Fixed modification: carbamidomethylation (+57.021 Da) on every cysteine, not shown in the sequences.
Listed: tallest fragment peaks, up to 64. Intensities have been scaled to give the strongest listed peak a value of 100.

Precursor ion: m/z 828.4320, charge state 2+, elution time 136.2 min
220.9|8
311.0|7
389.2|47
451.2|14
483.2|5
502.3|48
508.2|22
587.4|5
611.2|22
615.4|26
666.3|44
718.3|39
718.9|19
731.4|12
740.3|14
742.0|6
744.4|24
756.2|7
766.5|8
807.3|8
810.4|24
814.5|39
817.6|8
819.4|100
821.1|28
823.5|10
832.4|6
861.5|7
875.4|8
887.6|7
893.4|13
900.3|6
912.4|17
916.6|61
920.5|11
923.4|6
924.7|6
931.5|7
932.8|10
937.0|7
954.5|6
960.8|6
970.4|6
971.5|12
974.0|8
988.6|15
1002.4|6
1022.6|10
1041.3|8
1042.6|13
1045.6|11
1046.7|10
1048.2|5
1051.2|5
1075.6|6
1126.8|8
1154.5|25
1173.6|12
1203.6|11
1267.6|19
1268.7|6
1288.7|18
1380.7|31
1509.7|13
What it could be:
#1 GYFDQETAEILIEK: 0.99
Modified residues: none; Molecular formula: C75H114N16O26; Share of listed intensity explained: 53%; Bond coverage: 11 of 13; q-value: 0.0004; From protein: Carboxyl transferase (dsmv_1458, S7VEX8); Species: Desulfococcus multivorans; Measured neutral mass: 1654.849 Da
Fragment ions: y3 389.2 | b4 483.2 | y4 502.3 | y10^2+ 587.4 | b5 611.2 | y5 615.4 | y12^2+ 718.3 | b6 740.3 | y6 744.4 | parent-H2O^2+ 819.4 | b8 912.4 | y8 916.6 | b9 1041.3 | y9 1045.6 | b10 1154.5 | y10 1173.6 | b11 1267.6 | b11 13C 1268.7 | y11 1288.7 | b12 1380.7 | b13 1509.7

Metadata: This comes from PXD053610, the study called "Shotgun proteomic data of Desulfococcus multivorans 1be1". The sample was taken from Desulfococcus multivorans DSM 2059. Proteins were subjected to digestion with trypsin. The mass spectrometer used for acquisition was Bruker Daltonics amaZon series. The fragment scans are low resolution (about ±0.5 m/z).